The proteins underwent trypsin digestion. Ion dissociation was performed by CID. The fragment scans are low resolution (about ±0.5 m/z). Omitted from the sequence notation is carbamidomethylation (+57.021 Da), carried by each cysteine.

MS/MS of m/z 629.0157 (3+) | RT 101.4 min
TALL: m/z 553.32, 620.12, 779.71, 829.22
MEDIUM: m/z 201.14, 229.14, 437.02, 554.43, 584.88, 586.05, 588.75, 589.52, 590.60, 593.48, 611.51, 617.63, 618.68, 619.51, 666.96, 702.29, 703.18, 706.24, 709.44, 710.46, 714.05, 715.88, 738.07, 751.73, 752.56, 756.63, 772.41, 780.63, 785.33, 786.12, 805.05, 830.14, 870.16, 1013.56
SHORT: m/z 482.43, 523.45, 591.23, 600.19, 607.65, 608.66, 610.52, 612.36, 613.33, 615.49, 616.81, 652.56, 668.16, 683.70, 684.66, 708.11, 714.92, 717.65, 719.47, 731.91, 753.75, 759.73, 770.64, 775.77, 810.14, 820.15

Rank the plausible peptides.
  DLVFRPIGDYGVAVVHK: 99%

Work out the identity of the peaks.
y4 482.43, y5 553.32, y6 652.56, y7 709.44, y8^2 437.02, y13^2 706.24, y14^2 779.71, y15^2 829.22, b2 229.14, b9 1013.56, b10^2 588.75, b11^2 617.63, b12^2 666.96, b13^2 702.29, b16^2 870.16, b5-H2O 613.33, a2 201.14, y5+i 554.43, y7+i 710.46